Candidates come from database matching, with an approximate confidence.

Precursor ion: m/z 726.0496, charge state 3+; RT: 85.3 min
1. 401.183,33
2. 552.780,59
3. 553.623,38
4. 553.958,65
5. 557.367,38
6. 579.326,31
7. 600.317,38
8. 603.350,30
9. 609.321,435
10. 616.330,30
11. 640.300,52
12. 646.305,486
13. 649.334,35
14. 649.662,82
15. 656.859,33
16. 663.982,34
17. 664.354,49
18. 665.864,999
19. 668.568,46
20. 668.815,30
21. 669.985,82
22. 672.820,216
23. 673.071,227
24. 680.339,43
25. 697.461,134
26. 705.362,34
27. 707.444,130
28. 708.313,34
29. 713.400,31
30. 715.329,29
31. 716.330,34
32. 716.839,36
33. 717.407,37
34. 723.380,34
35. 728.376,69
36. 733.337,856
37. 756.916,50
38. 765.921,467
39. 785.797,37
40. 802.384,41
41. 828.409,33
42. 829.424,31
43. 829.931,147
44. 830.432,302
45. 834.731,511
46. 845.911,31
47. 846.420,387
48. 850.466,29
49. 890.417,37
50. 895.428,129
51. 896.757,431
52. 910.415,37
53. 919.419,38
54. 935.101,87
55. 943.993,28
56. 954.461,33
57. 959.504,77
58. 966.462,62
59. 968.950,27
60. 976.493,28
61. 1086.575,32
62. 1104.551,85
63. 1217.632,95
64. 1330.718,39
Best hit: LVQQMQTFGALLLSPADTDK, high, 90%
Modifications: none; Calculated monoisotopic mass: 2175.1246 Da; Cleavages seen: 9 of 19; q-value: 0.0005
Interpreted peaks: 646.305: y6, 733.337: y7, 846.420: y8, 959.504: y9, 600.317: b5, 728.376: b6, 829.424: b7, 976.493: b8, 1104.551: b10, 1217.632: b11, 1330.718: b12, 715.329: y7-H2O, 828.409: y8-H2O

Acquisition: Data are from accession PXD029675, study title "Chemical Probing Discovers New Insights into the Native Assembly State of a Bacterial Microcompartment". Organism: Salmonella enterica subsp. enterica serovar Typhimurium str. LT2. Recorded for this sample: strain: LT2; treatment: DSSO cross-linker. The proteins had been digested by trypsin. The spectra come from Orbitrap Fusion Lumos, and fragmentation was by CID.